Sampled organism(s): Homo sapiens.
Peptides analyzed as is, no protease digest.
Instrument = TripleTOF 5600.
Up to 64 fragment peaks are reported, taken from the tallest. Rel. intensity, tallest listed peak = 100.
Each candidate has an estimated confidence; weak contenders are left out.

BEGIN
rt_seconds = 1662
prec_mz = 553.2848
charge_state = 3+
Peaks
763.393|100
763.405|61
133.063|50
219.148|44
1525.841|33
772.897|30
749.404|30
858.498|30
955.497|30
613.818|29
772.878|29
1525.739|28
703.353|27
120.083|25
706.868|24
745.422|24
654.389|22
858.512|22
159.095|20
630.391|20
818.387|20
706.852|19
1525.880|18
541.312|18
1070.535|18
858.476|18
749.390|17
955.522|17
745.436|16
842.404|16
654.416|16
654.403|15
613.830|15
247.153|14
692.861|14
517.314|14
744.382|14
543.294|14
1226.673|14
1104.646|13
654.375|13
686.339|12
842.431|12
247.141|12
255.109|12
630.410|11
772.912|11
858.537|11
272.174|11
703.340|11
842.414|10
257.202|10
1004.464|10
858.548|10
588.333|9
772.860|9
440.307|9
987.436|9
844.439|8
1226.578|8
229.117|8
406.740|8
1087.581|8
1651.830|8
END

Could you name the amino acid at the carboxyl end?
N = asparagine.

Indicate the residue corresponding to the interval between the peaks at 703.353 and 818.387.
Taking the difference yields 115.034, in agreement with aspartate (D), residue mass 115.027.

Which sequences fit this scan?
LGLRVDWDDRWIN
Confidence: very strong, 99%

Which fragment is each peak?
b12^2 763.405; y1 133.063; b12 1525.841; b8 955.497; b10^2 613.818; y12^2 772.878; y5 703.353; b6 654.389; imm. W 159.095; y6 818.387; b11^2 706.852; b9 1070.535; y11^2 744.382; b10 1226.673; y5-NH3 686.339; y7 1004.464; y4 588.333; b4 440.307; y7-NH3 987.436; y2-NH3 229.117

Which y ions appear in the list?
y1, y4, y5, y6, y7, y11 and y12.

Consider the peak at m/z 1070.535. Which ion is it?
The annotation at m/z 1070.535 is b9, which stands for the first 9 residues (LGLRVDWDD), charge 1+.

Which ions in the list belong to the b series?
b4, b6, b8, b9, b10, b11 and b12.

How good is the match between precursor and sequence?
Theoretical m/z = 553.2864, thus error = -2.8 ppm.